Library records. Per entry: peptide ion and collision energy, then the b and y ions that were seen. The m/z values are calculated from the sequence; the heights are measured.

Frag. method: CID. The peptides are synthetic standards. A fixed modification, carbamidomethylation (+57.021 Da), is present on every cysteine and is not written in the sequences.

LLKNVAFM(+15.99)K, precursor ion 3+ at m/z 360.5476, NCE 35
147.11		1 [y1]
221.11		4 [y3++]
227.18		10 [b2]
235.16		1 [b4++]
256.63		8 [y4++]
284.69		8 [b5++]
294.15		3 [y2]
306.16		100 [y5++]
320.21		35 [b6++]
355.27		1 [b3]
393.75		1 [b7++]
427.23		47 [y7++]
441.22		88 [y3]
467.26		1 [b8++]
469.31		3 [b4]
483.78		34 [y8++]
512.25		21 [y4]
568.38		12 [b5]
611.32		1 [y5]
639.42		2 [b6]
725.37		2 [y6]
786.49		1 [b7]

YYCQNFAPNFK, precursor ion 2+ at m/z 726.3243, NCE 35
288.66		1 [y5++]
362.19		1 [y6++]
419.22		1 [y7++]
505.28		100 [y4]
576.31		41 [y5]
615.22		4 [b4]
644.79		7 [y10++]
723.38		1 [y6]
729.27		2 [b5]
837.43		19 [y7]
876.33		14 [b6]
947.37		34 [b7]
965.48		16 [y8]
1044.42		1 [b8]
1125.51		24 [y9]
1158.47		2 [b9]
1288.58		3 [y10]
1305.54		4 [b10]

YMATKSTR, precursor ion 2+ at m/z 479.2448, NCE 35
175.12		45 [y1]
246.15		6 [y4++]
276.17		10 [y2]
295.11		26 [b2]
296.67		12 [y5++]
298.15		2 [b5++]
332.19		41 [y6++]
363.20		36 [y3]
366.15		11 [b3]
392.19		35 [b7++]
397.71		27 [y7++]
491.29		31 [y4]
592.34		41 [y5]
595.29		45 [b5]
663.38		100 [y6]
682.32		7 [b6]
783.37		27 [b7]
794.42		5 [y7]

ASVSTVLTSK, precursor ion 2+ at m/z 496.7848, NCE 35
147.11		1 [y1]
159.08		7 [b2]
234.14		6 [y2]
258.14		6 [b3]
274.18		1 [y5++]
324.70		1 [y6++]
335.19		34 [y3]
345.18		11 [b4]
368.22		1 [y7++]
417.75		33 [y8++]
446.22		5 [b5]
448.28		25 [y4]
461.27		5 [y9++]
545.29		7 [b6]
547.34		22 [y5]
648.39		36 [y6]
658.38		12 [b7]
735.42		100 [y7]
759.42		3 [b8]
834.49		43 [y8]
846.46		1 [b9]
921.53		3 [y9]

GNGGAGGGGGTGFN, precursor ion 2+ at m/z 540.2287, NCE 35
172.07		1 [b2]
229.09		2 [b3]
280.13		7 [y2]
286.11		4 [b4]
337.15		14 [y3]
357.15		14 [b5]
414.17		9 [b6]
438.20		15 [y4]
471.19		9 [b7]
495.22		27 [y5]
528.22		100 [b8]
552.24		9 [y6]
585.24		5 [b9]
609.26		9 [y7]
642.26		5 [b10]
666.28		23 [y8]
723.31		43 [y9]
743.31		74 [b11]
794.34		9 [y10]
800.33		8 [b12]
851.36		7 [y11]
908.39		2 [y12]
947.40		88 [b13]

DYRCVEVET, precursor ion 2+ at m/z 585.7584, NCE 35
249.11		9 [y2]
279.10		1 [b2]
298.12		1 [b4++]
347.65		1 [b5++]
348.18		6 [y3]
412.17		1 [b6++]
435.20		3 [b3]
461.71		15 [b7++]
477.22		13 [y4]
526.23		100 [b8++]
528.24		1 [y8++]
595.23		1 [b4]
694.30		16 [b5]
736.32		2 [y6]
823.34		28 [b6]
892.42		2 [y7]
922.41		57 [b7]
1051.45		17 [b8]
1055.48		1 [y8]

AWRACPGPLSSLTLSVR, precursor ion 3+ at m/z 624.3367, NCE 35
181.11		1 [y3++]
243.13		2 [b4++]
258.12		2 [b2]
274.19		8 [y2]
288.18		1 [y5++]
323.15		1 [b5++]
344.72		2 [y6++]
361.22		35 [y3]
388.24		3 [y7++]
400.19		18 [b7++]
414.22		4 [b3]
431.75		6 [y8++]
448.71		14 [b8++]
474.30		38 [y4]
485.26		4 [b4]
488.30		2 [y9++]
505.26		55 [b9++]
536.82		23 [y10++]
548.77		54 [b10++]
565.33		4 [y11++]
575.35		100 [y5]
592.29		41 [b11++]
613.86		35 [y12++]
645.29		23 [b5]
648.83		66 [b12++]
688.44		30 [y6]
693.87		2 [y13++]
699.35		45 [b13++]
729.39		2 [y14++]
755.90		38 [b14++]
775.47		35 [y7]
799.37		35 [b7]
799.41		35 [b15++]
807.44		7 [y15++]
848.95		3 [b16++]
862.50		44 [y8]
896.42		1 [b8]
900.48		1 [y16++]
975.58		4 [y9]
1009.50		5 [b9]
1072.64		4 [y10]
1096.54		2 [b10]
1129.66		1 [y11]
1183.57		1 [b11]
1226.71		1 [y12]
1597.82		1 [b15]

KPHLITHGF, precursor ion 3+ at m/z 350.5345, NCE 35
166.09		8 [y1]
182.11		1 [b3++]
223.11		17 [y2]
226.15		40 [b2]
231.11		1 [y4++]
287.65		4 [y5++]
295.19		3 [b5++]
344.19		18 [y6++]
345.72		8 [b6++]
360.17		1 [y3]
363.21		7 [b3]
412.72		72 [y7++]
414.25		7 [b7++]
461.21		100 [y4]
461.25		100 [y8++]
476.30		2 [b4]
574.30		14 [y5]
589.38		1 [b5]
687.38		4 [y6]
690.43		1 [b6]
824.44		1 [y7]

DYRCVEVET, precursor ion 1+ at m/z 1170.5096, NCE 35
348.18		1 [y3]
435.20		1 [b3]
477.22		1 [y4]
576.29		1 [y5]
595.23		1 [b4]
694.30		1 [b5]
736.32		1 [y6]
823.34		9 [b6]
892.42		2 [y7]
922.41		3 [b7]
1051.45		18 [b8]
1055.48		100 [y8]

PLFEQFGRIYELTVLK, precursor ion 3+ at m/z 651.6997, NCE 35
211.14		22 [b2]
260.20		6 [y2]
358.21		9 [b3]
359.27		5 [y3]
433.26		1 [y7++]
460.31		4 [y4]
487.26		21 [b4]
488.26		32 [b8++]
544.80		14 [b9++]
567.85		4 [y9++]
573.40		12 [y5]
596.36		21 [y10++]
615.31		7 [b5]
626.33		8 [b10++]
669.89		23 [y11++]
690.85		20 [b11++]
702.44		11 [y6]
733.92		60 [y12++]
747.39		11 [b12++]
762.38		5 [b6]
797.92		1 [b13++]
798.44		100 [y13++]
819.40		1 [b7]
847.45		3 [b14++]
865.50		14 [y7]
903.99		2 [b15++]
975.50		3 [b8]
978.59		5 [y8]
1088.59		4 [b9]
1251.65		1 [b10]
1338.78		1 [y11]
1380.69		1 [b11]
1466.84		1 [y12]
1493.78		1 [b12]
1594.83		1 [b13]
1595.88		1 [y13]
1693.89		1 [b14]

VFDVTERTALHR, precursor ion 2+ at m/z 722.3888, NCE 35
247.14		2 [b2]
312.18		5 [y2]
362.17		8 [b3]
377.23		12 [y6++]
424.22		1 [b7++]
425.26		3 [y3]
441.75		1 [y7++]
461.24		1 [b4]
474.74		1 [b8++]
492.27		4 [y8++]
496.30		4 [y4]
510.26		2 [b9++]
541.81		100 [y9++]
562.29		1 [b5]
597.35		11 [y5]
599.32		11 [y10++]
635.33		4 [b11++]
672.85		9 [y11++]
691.33		15 [b6]
753.45		6 [y6]
847.43		4 [b7]
882.49		1 [y7]
948.48		2 [b8]
983.54		1 [y8]
1019.52		4 [b9]
1082.61		1 [y9]
1132.60		15 [b10]
1197.63		1 [y10]
1269.66		40 [b11]

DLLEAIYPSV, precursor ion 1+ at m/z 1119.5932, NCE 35
342.20		1 [b3]
465.23		8 [y4]
471.24		1 [b4]
542.28		7 [b5]
578.32		1 [y5]
649.36		1 [y6]
655.37		22 [b6]
778.40		1 [y7]
818.43		100 [b7]
891.48		1 [y8]
915.48		3 [b8]
1002.51		4 [b9]
1004.57		1 [y9]

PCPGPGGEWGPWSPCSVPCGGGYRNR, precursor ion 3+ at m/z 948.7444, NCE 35
289.16		1 [y2]
333.18		2 [y5++]
355.14		1 [b3]
361.69		1 [y6++]
412.16		9 [b4]
445.26		2 [y3]
470.21		5 [y8++]
509.22		2 [b5]
518.74		61 [y9++]
566.24		3 [b6]
568.27		5 [y10++]
608.33		3 [y4]
623.26		6 [b7]
665.35		1 [y5]
740.33		28 [y13++]
752.30		10 [b8]
779.39		6 [y7]
783.85		12 [y14++]
925.41		61 [y16++]
938.38		22 [b9]
939.42		11 [y8]
953.93		4 [y17++]
995.40		7 [b10]
1036.47		7 [y9]
1046.97		75 [y18++]
1092.46		3 [b11]
1111.49		3 [y19++]
1135.54		8 [y10]
1140.00		26 [y20++]
1168.51		11 [y21++]
1217.03		100 [y22++]
1222.57		5 [y11]
1245.54		41 [y23++]
1278.54		10 [b24++]
1278.54		10 [b12]
1335.56		7 [b25++]
1365.57		7 [b13]
1374.09		11 [y25++]
1382.61		2 [y12]
1462.62		3 [b14]
1479.66		1 [y13]
1566.69		1 [y14]
1622.65		5 [b15]
1709.68		2 [b16]
1752.77		1 [y15]
1808.75		3 [b17]